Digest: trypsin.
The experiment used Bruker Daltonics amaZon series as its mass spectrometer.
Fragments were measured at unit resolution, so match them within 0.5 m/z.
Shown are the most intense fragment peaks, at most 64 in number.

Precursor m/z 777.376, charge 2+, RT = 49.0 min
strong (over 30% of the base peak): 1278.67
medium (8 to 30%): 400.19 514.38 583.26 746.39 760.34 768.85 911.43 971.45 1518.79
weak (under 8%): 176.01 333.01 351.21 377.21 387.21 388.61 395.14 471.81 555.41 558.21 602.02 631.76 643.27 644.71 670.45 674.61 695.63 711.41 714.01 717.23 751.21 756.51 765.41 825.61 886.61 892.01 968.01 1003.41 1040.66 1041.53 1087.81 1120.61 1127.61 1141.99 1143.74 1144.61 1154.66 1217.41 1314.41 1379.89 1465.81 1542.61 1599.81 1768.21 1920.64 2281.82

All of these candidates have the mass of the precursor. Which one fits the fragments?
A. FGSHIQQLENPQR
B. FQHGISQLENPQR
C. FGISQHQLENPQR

Candidate B. Count of matched b and y ions: 10 for A, 13 for B and 9 for C.

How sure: confident
Labelled peaks:
* 400.19 = y3+
* 514.38 = y4+
* 643.27 = y5+
* 756.51 = y6+
* 971.45 = y8+
* 1278.67 = y11+
* 583.26 = b5+
* 670.45 = b6+
* 911.43 = b8+
* 1040.66 = b9+
* 1154.66 = b10+
* 1379.89 = b12+
* 395.14 = b3-H2O+
* 1041.53 = b9+ iso1